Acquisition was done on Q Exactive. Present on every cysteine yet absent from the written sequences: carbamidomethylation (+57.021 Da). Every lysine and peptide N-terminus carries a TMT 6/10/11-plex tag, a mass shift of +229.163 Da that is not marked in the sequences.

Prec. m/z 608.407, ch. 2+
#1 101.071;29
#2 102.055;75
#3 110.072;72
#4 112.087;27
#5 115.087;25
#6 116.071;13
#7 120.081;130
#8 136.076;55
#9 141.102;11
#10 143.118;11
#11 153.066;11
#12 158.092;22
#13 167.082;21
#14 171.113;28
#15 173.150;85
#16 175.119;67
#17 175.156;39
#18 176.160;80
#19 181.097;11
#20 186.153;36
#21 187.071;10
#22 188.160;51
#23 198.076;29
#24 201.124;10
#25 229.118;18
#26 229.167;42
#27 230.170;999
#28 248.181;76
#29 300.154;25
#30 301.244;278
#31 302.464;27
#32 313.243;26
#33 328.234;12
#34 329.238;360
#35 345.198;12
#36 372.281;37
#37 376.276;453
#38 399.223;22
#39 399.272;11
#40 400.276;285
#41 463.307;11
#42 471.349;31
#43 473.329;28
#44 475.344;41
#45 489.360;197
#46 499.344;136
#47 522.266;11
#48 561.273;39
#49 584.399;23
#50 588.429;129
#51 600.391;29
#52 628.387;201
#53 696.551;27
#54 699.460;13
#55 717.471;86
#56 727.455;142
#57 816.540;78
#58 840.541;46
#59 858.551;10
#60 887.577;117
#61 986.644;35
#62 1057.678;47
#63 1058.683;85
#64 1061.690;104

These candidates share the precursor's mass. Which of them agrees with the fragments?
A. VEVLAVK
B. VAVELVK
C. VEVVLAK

It's B: VAVELVK.

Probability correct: 99%
What each peak is:
376.276: y1
475.344: y2
588.429: y3
717.471: y4
816.540: y5
887.577: y6
329.238: b1
400.276: b2
499.344: b3
628.387: b4
840.541: b6
699.460: y4-H2O
301.244: a1
372.281: a2
471.349: a3
600.391: a4
143.118: internal AV-CO
171.113: internal AV
201.124: internal VE-CO
229.118: internal VE
300.154: internal AVE
102.055: E immonium
230.170: intact tag